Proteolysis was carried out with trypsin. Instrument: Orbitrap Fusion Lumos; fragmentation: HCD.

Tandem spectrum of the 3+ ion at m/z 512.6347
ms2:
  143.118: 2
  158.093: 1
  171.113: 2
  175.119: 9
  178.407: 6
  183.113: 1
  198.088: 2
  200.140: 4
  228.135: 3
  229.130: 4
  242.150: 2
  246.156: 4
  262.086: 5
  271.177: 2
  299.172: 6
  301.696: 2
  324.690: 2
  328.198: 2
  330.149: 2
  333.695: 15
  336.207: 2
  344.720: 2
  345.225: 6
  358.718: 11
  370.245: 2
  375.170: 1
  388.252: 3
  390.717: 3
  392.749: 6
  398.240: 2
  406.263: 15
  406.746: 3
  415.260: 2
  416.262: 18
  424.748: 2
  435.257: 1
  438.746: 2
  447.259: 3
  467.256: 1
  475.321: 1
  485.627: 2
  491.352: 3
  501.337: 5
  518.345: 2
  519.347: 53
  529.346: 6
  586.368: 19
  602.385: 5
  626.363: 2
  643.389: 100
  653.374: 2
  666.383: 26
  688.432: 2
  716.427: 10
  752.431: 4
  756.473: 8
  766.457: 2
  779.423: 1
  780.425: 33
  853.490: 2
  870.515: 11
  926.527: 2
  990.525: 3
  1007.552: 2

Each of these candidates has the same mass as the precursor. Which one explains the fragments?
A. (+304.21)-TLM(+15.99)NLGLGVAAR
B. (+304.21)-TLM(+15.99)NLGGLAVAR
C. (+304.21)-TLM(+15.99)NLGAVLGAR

It's B: (+304.21)-TLM(+15.99)NLGGLAVAR. Matching the b and y ions to the spectrum gives 11 for A, 14 for B and 11 for C.

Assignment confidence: 0.99
Annotated peaks:
y1: 175.119
y2: 246.156
y3: 345.225
y4: 416.262
y5: 529.346
y6: 586.368
y7: 643.389
y8: 756.473
y9: 870.515
b1: 406.263
b2: 519.347
b3: 666.383
b4: 780.425
b7: 1007.552
y1-NH3: 158.093
y2-NH3: 229.130
y3-NH3: 328.198
y7-NH3: 626.363
y9-NH3: 853.490
b2-H2O: 501.337
b3-CH4SO: 602.385
b4-CH4SO: 716.427
b7-NH3: 990.525
a2: 491.352
a4: 752.431
int LG-CO: 143.118
int LG: 171.113
int NL-CO: 200.140
int NL: 228.135
int GLA: 242.150
int M(+15.99)N: 262.086
int GGLA: 299.172
int LM(+15.99)N: 375.170